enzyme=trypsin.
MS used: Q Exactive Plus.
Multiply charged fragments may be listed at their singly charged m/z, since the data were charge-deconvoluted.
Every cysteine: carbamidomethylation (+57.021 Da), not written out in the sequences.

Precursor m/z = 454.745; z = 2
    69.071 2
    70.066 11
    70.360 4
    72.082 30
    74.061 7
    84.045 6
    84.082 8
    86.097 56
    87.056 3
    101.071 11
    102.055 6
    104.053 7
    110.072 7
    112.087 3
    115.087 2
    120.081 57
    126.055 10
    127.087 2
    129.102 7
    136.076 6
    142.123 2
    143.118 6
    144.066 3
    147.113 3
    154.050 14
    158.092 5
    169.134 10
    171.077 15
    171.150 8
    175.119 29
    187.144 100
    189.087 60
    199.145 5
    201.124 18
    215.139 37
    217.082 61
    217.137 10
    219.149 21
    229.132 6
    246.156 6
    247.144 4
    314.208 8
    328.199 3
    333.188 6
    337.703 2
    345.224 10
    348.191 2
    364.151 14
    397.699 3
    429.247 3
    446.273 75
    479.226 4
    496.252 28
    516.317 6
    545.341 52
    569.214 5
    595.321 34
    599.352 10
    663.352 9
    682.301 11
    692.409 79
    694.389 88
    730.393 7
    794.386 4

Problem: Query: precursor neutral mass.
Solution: Subtract 1.00728 from the m/z and multiply the result by 2: 907.475 Da.

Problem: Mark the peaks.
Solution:
| m/z | ion |
|---|---|
| 175.119 | y1+ +R |
| 246.156 | y2+ +A |
| 345.224 | y3+ +V |
| 446.273 | y4+ +T |
| 545.341 | y5+ +V |
| 692.409 | y6+ +F |
| 217.082 | b2+ +SE |
| 364.151 | b3+ +F |
| 158.092 | y1-NH3+ |
| 229.132 | y2-NH3+ |
| 328.199 | y3-NH3+ |
| 429.247 | y4-NH3+ |
| 337.703 | y6-H2O++ |
| 189.087 | a2+ |
| 201.124 | internal-VT |
| 219.149 | internal-FV-CO |
| 247.144 | internal-FV |
| 348.191 | internal-FVT |
| 72.082 | imm. V |
| 74.061 | imm. T |
| 84.045 | imm. E-H2O |
| 102.055 | imm. E |
| 112.087 | imm. R-NH3 |
| 120.081 | imm. F |

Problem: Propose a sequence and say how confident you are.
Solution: SEFVTVAR
Probability: 99%

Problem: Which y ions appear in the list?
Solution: y1, y2, y3, y4, y5 and y6.

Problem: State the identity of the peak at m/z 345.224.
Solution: The peak at m/z 345.224 belongs to y3+, i.e. the last 3 residues (VAR), charge 1+.

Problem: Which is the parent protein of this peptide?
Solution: ATP synthase subunit delta (atpH, A0A0A6GNG8), residues 2 to 9.